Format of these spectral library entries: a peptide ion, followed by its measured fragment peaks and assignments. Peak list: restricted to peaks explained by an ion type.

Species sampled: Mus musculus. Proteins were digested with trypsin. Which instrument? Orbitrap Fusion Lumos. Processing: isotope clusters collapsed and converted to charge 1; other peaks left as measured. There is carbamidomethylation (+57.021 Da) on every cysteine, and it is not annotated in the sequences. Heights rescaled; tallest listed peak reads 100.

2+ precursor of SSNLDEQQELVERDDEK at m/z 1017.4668
[258.143,2] [y2-H2O];
[276.154,3] [y2];
[662.307,1] [y5];
[759.355,2] [y12++];
[791.351,2] [y6];
[890.415,2] [y7];
[1003.506,2] [y8];
[1132.539,2] [y9];
[1260.597,1] [y10];
[1388.656,1] [y11];
[1517.700,1] [y12];
[1632.726,2] [y13];
[1758.767,4] [b15];
[2033.917,100] [precursor]
Conf.: 99%

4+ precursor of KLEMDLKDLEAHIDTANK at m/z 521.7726
[110.071,16] [immonium H];
[129.102,100] [y1-H2O];
[130.086,8] [y1-NH3];
[147.113,20] [y1];
[242.186,7] [b2];
[376.116,6] [int EMD];
[399.709,8] [y7++];
[433.241,6] [y4];
[435.228,15] [y8++];
[486.254,5] [int KDLE];
[548.267,25] [y5];
[556.292,10] [y10++];
[600.271,19] [b5-NH3];
[604.796,7] [y11-H2O++];
[617.296,32] [b5];
[661.349,29] [y6];
[712.368,10] [b12++];
[730.383,8] [b6];
[798.415,9] [y7];
[1226.600,79] [y11];
[1354.694,50] [y12];
[1467.780,94] [y13];
[1651.841,8] [b14];
[1713.854,5] [y15];
[1824.884,20] [y16-H2O];
[1842.889,20] [y16];
[1955.974,52] [y17]
Conf.: 99%

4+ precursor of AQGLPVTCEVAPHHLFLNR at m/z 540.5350
[110.071,14] [immonium H];
[120.081,16] [immonium F];
[133.043,7] [immonium C(cam)];
[141.102,17] [int AP-CO];
[169.097,24] [int AP];
[169.133,16] [int PV-CO];
[175.119,10] [y1];
[183.076,9] [b2-NH3];
[197.128,12] [int PV];
[200.103,15] [b2];
[201.123,5] [int VT];
[235.119,7] [int PH];
[257.124,18] [b3];
[262.085,6] [int TC];
[290.080,5] [int CE];
[298.174,7] [int PVT];
[342.213,8] [a4];
[370.208,18] [b4];
[467.261,7] [b5];
[549.314,14] [y4];
[566.330,11] [b6];
[662.398,24] [y5];
[799.456,45] [y6];
[936.514,26] [y7];
[1033.568,88] [y8];
[1104.603,26] [y9];
[1203.672,39] [y10];
[1314.705,27] [y11-H2O];
[1332.717,39] [y11];
[1475.720,5] [y12-NH3];
[1492.745,64] [y12];
[1593.794,100] [y13];
[1692.858,15] [y14];
[1771.899,26] [y15-H2O];
[1789.913,80] [y15]
Conf.: 99%